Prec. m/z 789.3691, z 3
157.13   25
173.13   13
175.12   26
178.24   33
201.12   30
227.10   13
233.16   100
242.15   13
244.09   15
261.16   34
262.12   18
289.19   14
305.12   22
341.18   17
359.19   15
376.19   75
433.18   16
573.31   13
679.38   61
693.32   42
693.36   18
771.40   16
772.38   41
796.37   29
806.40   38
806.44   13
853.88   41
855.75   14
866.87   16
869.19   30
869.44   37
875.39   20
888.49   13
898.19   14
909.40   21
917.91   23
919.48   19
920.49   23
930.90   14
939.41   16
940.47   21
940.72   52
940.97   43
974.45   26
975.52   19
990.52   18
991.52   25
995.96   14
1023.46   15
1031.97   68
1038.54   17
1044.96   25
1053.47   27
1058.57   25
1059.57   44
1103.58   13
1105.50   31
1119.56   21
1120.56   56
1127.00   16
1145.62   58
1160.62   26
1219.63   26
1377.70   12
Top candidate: no confident match
Observed mass: 2365.085 Da

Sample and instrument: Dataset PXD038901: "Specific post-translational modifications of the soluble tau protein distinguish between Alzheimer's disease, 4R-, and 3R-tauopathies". The biological source of the sample is Homo sapiens. Experimental condition: material: post mortem brain cortex. Protein digestion was performed with trypsin. Spectra were acquired by HCD fragmentation; the instrument was Orbitrap Fusion Lumos.